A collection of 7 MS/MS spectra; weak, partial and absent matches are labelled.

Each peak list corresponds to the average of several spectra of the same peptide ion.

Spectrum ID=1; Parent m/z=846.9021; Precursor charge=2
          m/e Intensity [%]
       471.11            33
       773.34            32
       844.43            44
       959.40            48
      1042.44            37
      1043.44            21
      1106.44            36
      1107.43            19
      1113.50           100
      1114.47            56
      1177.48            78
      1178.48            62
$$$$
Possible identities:
* SGGNSIAM(+15.99)DANATAQLR (highly likely, 90%)
Formula: C66H113N23O27S
Bond coverage: 5 of 16
Peak labels: 773.34 (y7) | 844.43 (y8) | 959.40 (y9) | 1106.44 (y10) | 1107.43 (y10 13C) | 1177.48 (y11) | 1178.48 (y11 13C)

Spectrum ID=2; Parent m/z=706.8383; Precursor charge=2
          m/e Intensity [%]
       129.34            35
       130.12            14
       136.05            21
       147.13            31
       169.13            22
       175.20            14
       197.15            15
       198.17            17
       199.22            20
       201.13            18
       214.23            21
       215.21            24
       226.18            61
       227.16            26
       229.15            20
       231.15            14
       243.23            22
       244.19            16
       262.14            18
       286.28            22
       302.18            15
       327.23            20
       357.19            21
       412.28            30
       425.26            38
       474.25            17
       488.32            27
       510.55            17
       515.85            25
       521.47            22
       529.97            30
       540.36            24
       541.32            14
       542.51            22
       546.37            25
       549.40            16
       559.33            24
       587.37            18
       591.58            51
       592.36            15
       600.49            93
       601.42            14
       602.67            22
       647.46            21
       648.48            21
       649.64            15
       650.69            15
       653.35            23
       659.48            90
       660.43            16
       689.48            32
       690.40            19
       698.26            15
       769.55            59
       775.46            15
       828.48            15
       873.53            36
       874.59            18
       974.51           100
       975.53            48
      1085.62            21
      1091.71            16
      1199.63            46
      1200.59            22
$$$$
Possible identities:
* VNPQTGYIDYDK (almost certain, 99%)
Formula: C63H93N15O22
Bond coverage: 6 of 11
Peak labels: 136.05 (imm(Y)) | 147.13 (y1) | 197.15 (b2-NH3) | 214.23 (b2) | 262.14 (y2) | 425.26 (y3) | 540.36 (b5 or y4) | 600.49 (y10^2) | 653.35 (y5) | 873.53 (y7 or b8) | 974.51 (y8) | 975.53 (y8 13C) | 1199.63 (y10) | 1200.59 (y10 13C)

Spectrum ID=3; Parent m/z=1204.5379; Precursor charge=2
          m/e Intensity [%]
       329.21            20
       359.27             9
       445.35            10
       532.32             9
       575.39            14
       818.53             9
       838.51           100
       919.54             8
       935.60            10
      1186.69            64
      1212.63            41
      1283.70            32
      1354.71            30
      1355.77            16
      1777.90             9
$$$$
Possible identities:
* TC(+57.02)PAAMGFAFAAGTTDGPGAFDFK (about even, 60%)
Peak labels: 359.27 (b3) | 818.53 (b8-H2O) | 838.51 (y8) | 935.60 (y9-H2O) | 1212.63 (y12) | 1283.70 (y13) | 1354.71 (y14 or b14)

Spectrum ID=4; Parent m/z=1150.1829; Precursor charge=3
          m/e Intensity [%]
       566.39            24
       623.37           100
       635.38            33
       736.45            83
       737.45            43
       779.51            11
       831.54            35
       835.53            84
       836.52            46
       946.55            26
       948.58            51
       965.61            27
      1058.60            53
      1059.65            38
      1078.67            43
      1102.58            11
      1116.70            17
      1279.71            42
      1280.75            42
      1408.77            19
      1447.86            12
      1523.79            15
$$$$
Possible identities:
* SDFREPVNIGSDEM(+15.99)VSM(+15.99)NEMAEIVLGFEDR (more likely than not, 75%)
* SDFREPVNIGSDEM(+15.99)VSMNEM(+15.99)AEIVLGFEDR (less likely, 5%)
* SDFREPVNIGSDEMVSM(+15.99)NEM(+15.99)AEIVLGFEDR (less likely, 5%)
The peaks do not settle the modification site.
Peak labels (best match): 566.39 (y4) | 623.37 (y5) | 635.38 (b5) | 736.45 (y6) | 737.45 (y6 13C) | 831.54 (b7) | 835.53 (y7) | 836.52 (y7 13C) | 948.58 (y8) | 1058.60 (b9) | 1059.65 (b9 13C) | 1279.71 (y11) | 1280.75 (y11 13C) | 1408.77 (y12)

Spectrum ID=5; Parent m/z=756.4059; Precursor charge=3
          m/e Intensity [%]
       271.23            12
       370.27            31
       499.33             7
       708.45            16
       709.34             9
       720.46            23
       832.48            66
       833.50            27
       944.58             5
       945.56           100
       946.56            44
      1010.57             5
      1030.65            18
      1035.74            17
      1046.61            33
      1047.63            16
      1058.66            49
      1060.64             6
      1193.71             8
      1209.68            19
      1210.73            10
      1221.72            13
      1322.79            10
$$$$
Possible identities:
* RYLGNDIILYTTDGGALGNLK (highly likely, 90%)
Formula: C101H163N27O32
Bond coverage: 2 of 20
Peak labels: 832.48 (b7 or y16^2) | 945.56 (y10 or b8) | 1030.65 (a9) | 1046.61 (y11) | 1047.63 (y11 13C) | 1058.66 (b9) | 1193.71 (a10) | 1209.68 (y12) | 1210.73 (y12 13C) | 1221.72 (b10) | 1322.79 (y13 or b11)

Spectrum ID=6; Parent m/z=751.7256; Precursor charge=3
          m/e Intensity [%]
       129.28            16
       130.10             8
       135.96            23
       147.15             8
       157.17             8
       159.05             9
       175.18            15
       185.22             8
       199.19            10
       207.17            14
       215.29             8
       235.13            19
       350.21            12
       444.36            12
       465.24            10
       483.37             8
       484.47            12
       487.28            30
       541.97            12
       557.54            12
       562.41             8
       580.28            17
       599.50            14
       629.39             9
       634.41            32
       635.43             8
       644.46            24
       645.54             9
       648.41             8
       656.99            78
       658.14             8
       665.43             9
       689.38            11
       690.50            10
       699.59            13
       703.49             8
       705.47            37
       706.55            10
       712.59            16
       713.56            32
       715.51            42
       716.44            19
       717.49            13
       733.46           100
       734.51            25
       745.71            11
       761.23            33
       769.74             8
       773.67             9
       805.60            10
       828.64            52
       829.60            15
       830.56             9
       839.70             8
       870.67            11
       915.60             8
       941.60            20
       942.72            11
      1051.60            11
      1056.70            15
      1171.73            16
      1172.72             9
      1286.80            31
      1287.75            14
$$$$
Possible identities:
* RTNDFVPHDDDILASILVGR (almost certain, 99%)
Formula: C98H157N29O32
Bond coverage: 14 of 19
Peak labels: 157.17 (y1-H2O) | 175.18 (y1) | 215.29 (y2-NH3) | 444.36 (y4) | 484.47 (b8^2) | 487.28 (b4) | 541.97 (b9^2) | 557.54 (y5) | 599.50 (b10^2) | 634.41 (b5) | 635.43 (b5 13C) | 644.46 (y6) | 645.54 (y6 13C) | 656.99 (b11^2) | 703.49 (y13-H2O^2) | 705.47 (a6) | 712.59 (y13^2) | 713.56 (b12^2) | 715.51 (y7) | 733.46 (b6) | 734.51 (b6 13C) | 761.23 (y14^2) | 805.60 (b14^2) | 828.64 (y8) | 829.60 (y8 13C) | 941.60 (y9 or y17^2) | 1056.70 (y10) | 1171.73 (y11) | 1172.72 (y11 13C) | 1286.80 (y12) | 1287.75 (y12 13C)

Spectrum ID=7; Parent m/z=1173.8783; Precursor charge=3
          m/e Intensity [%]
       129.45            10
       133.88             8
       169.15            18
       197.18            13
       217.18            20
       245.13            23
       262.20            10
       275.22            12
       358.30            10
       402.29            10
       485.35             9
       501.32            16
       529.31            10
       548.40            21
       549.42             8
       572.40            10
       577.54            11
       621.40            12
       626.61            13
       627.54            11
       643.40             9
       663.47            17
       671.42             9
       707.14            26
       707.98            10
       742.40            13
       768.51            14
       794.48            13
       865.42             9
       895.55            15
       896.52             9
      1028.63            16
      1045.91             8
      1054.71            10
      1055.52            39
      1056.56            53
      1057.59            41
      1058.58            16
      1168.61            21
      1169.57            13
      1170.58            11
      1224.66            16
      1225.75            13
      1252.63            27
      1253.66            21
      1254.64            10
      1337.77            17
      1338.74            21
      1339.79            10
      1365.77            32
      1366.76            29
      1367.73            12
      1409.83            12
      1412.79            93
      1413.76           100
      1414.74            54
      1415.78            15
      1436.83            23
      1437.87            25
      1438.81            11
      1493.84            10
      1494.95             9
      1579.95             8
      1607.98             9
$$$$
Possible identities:
* RFGPYFC(+57.02)Q(+0.98)PVIAGLGDDNVPFIC(+57.02)TMDC(+57.02)LGAK (about even, 50%)
* RFGPYFC(+57.02)QPVIAGLGDDN(+0.98)VPFIC(+57.02)TMDC(+57.02)LGAK (about even, 50%)
The peaks do not settle the modification site.
Peak labels (best match): 275.22 (y3) | 529.31 (b8^2) | 548.40 (y5) | 549.42 (y5 13C) | 621.40 (b5) | 663.47 (y6) | 707.14 (y12^2) | 768.51 (b6) | 794.48 (y7) | 895.55 (y8) | 896.52 (y8 13C) | 1054.71 (b19^2) | 1055.52 (y9) | 1168.61 (y10) | 1169.57 (y10 13C) | 1338.74 (a11) | 1409.83 (a12) | 1412.79 (y12) | 1413.76 (y12 13C) | 1437.87 (b12) | 1438.81 (b12 13C) | 1493.84 (y13-H2O) | 1494.95 (y13-H2O 13C) | 1579.95 (a14) | 1607.98 (b14)

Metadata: The biological source of the sample is Zea mays. Fragmentation by HCD. Expect fragment mass errors of up to 0.5 m/z.